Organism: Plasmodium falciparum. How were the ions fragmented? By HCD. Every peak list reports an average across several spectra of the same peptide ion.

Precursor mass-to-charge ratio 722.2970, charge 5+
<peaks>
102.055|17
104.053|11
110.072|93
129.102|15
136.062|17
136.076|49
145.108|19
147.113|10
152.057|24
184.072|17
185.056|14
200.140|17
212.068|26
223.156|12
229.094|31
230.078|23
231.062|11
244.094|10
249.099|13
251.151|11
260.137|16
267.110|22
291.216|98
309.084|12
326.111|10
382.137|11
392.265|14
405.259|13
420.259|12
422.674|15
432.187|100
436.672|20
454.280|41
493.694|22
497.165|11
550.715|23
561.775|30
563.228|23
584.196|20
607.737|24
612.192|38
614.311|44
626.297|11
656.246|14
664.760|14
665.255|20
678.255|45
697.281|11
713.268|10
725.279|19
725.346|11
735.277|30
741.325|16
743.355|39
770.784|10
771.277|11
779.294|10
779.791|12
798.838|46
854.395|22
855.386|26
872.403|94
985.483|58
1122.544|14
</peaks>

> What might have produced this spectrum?
[iTRAQ4plex]-DGDMNGHNNNNNDNNNIDDDEHIEEC[Carbamidomethyl]YK[iTRAQ4plex]
Probability: 0.99
Next best: none in contention

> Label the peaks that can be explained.
102.055 → imm E
104.053 → imm M
110.072 → imm H
136.076 → imm Y
145.108 → cleaved tag
223.156 → internal HI-CO
229.094 → internal NN
230.078 → internal ND
231.062 → internal DD
249.099 → internal EH-H2O
251.151 → internal HI
260.137 → b1+
267.110 → internal EH
291.216 → y1+
382.137 → internal DEH
432.187 → b3+
454.280 → y2+
497.165 → internal DDEH
561.775 → y7++
563.228 → b4+
614.311 → y3+
626.297 → y8++
725.346 → y4-H2O+
741.325 → y10++
743.355 → y4+
798.838 → y11++
854.395 → y5-H2O+
855.386 → y12++
872.403 → y5+
985.483 → y6+
1122.544 → y7+